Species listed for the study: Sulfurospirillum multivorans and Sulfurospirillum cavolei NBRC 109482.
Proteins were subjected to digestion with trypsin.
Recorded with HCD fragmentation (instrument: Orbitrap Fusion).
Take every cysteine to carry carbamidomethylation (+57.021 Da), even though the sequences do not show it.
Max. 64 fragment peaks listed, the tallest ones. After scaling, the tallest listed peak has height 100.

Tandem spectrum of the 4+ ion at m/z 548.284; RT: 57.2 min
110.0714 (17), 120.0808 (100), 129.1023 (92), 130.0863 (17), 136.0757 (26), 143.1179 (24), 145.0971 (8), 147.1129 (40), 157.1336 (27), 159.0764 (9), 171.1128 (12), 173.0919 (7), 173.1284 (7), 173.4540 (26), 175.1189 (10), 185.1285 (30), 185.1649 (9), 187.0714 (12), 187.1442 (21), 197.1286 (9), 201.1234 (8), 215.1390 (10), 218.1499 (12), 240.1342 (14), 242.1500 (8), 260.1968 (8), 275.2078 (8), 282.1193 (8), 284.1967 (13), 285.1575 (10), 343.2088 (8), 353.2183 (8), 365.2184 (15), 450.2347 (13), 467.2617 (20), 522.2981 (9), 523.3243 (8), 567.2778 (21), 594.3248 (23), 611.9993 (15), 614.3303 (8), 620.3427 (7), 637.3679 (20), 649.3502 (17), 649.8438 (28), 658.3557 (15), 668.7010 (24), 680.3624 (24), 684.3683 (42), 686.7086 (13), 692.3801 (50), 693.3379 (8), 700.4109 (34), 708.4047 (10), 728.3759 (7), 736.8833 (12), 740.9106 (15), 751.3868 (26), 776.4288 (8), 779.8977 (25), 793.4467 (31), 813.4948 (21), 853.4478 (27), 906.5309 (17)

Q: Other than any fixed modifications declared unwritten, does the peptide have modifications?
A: No, nothing to report.

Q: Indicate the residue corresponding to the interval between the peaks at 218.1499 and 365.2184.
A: The distance between the peaks is 147.0685, which fits the residue mass of phenylalanine (F), 147.0684.

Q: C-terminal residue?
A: K = lysine.

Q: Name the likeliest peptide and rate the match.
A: EKINFGGEQSGHIILSDFAK, probability 99%

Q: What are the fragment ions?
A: imm. H 110.0714, imm. F 120.0808, y1-H2O 129.1023, y1-NH3 130.0863, y1 147.1129, internal GE-CO 159.0764, internal GE 187.0714, y2-NH3 201.1234, y2 218.1499, b2-H2O 240.1342, internal SGH 282.1193, b3-H2O 353.2183, y3 365.2184, b4-H2O 467.2617, y9++ 522.2981, y5 567.2778, y11++ 594.3248, b5-H2O 614.3303, y12-H2O++ 649.3502, y12-NH3++ 649.8438, y12++ 658.3557, y6 680.3624, b7-H2O 728.3759, y14++ 751.3868, y15++ 779.8977, y7 793.4467, y8 906.5309